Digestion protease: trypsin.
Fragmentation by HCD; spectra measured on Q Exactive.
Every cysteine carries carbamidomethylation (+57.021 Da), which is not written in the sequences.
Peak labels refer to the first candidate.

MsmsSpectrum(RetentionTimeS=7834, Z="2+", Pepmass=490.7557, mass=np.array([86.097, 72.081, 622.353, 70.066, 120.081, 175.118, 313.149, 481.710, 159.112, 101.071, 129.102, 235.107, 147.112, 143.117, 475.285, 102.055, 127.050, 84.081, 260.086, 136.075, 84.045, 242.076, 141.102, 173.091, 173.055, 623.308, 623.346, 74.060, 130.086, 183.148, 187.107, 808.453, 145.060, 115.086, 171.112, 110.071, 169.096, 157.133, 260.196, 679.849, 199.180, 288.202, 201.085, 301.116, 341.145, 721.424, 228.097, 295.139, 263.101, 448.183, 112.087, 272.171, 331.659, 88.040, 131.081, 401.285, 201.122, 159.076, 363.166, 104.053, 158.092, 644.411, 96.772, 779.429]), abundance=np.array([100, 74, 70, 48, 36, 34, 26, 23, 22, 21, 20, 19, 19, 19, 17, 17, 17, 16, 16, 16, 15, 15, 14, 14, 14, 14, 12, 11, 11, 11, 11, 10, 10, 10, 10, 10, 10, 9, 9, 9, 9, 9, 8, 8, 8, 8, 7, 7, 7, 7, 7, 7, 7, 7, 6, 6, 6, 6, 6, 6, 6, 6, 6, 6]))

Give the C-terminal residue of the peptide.
The residue is lysine (K).

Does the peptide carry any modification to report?
No, none.

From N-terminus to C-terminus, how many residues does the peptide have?
Residue count: 9.

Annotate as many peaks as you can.
72.081 → imm. V
84.045 → imm. Q-NH3
84.081 → imm. K-NH3
86.097 → imm. L/I
88.040 → imm. D
101.071 → imm. Q
120.081 → imm. F
129.102 → y1-H2O
130.086 → y1-NH3
145.060 → a2
147.112 → y1
159.112 → internal SV-CO
169.096 → internal SV-H2O
173.055 → b2
187.107 → internal SV
235.107 → internal FS
242.076 → b3-H2O
260.086 → b3
260.196 → y2
341.145 → b4-H2O
363.166 → internal FSQ
475.285 → y4
622.353 → y5
721.424 → y6
808.453 → y7

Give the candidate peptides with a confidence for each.
GDSVFSQLK
Est. probability: 99%

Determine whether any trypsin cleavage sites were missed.
None.

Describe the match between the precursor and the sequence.
The theoretical m/z is 490.7560, which gives an error of -0.6 ppm.